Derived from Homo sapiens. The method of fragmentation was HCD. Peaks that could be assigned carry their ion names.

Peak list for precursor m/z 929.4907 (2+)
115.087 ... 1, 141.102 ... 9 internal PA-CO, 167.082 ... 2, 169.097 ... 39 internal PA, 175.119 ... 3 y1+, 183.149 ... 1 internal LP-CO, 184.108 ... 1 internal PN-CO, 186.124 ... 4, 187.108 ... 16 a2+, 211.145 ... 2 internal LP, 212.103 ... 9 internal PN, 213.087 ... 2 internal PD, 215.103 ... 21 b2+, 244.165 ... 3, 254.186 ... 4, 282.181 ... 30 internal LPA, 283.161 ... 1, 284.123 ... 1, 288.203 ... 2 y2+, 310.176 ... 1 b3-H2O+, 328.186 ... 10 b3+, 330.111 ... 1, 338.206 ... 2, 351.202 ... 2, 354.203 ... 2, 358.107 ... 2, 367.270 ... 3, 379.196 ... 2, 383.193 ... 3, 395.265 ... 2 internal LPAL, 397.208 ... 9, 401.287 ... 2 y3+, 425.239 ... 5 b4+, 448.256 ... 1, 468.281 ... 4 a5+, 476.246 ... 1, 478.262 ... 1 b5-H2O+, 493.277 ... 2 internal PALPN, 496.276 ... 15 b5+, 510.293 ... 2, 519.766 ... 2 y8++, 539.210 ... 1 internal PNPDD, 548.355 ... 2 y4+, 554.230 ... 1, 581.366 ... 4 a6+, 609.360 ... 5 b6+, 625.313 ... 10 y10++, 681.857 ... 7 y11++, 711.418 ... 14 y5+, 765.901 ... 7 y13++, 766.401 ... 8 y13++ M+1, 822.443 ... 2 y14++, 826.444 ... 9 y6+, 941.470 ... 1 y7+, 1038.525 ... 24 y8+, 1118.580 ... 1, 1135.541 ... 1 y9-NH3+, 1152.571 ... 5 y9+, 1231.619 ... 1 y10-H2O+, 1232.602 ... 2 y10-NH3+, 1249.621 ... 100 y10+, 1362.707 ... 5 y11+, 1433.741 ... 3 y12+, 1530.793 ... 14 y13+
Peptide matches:
1. DVLPALPNPDDYFLLR	very strong, 99%
Mods: none
Chemical formula: C87H132N20O25
Cleavages seen: 14 of 15
Order taken from the database: D1-V2